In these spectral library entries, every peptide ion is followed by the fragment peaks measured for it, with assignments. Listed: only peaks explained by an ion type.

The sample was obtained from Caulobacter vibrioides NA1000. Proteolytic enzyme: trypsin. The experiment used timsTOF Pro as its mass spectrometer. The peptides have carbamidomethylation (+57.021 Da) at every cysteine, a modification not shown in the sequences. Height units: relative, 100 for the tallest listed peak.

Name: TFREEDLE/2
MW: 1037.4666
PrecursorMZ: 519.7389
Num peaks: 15
249.122 2 b2
380.663 1 b6-H2O^2
389.678 2 b6^2
530.220 5 int(REED)
635.314 3 a5
645.301 2 b5-H2O
646.282 2 b5-NH3
663.309 10 b5
760.332 2 b6-H2O
761.309 3 b6-NH3
778.333 100 b6
790.359 7 y6
863.423 2 a7
873.412 1 b7-H2O
891.419 17 b7
Estimated confidence: 0.90

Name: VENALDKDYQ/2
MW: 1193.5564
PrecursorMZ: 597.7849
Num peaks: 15
315.127 14 int(ENA)
343.157 24 b3
414.195 11 b4
475.210 8 y8-NH3^2
539.239 7 y9-H2O^2
553.263 38 y4
588.770 8 prec-H2O^2
589.277 8 prec-NH3^2
668.288 68 y5
781.371 58 y6
852.415 26 y7
885.424 21 b8
948.439 12 y8-H2O
966.449 100 y8
1077.482 12 y9-H2O
Estimated confidence: 0.99

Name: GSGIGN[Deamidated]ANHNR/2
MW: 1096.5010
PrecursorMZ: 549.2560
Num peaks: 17
289.163 2 y2
297.157 1 b4-H2O
306.152 1 y5^2
354.180 1 b5-H2O
363.669 2 y6^2
426.223 4 y3
523.232 2 y4-NH3
611.299 16 y5
726.329 4 y6
766.319 5 y7-NH3
783.348 96 y7
879.406 1 y8-NH3
896.431 9 y8
936.433 1 y9-NH3
953.457 13 y9
1040.483 9 y10
1097.506 100 prec
Estimated confidence: 0.99

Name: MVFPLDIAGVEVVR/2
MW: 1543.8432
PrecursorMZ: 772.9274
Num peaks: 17
231.116 3 b2
257.161 1 y2-NH3
326.168 8 int(PLD)
378.183 7 b3
473.241 2 int(FPLD)
588.321 6 b5
707.409 1 y13^2
729.429 15 y7
816.426 7 b7
842.501 5 y8
887.461 1 b8
957.533 16 y9
1043.543 2 b10
1070.626 3 y10
1167.669 100 y11
1314.740 80 y12
1544.854 21 prec
Estimated confidence: 0.99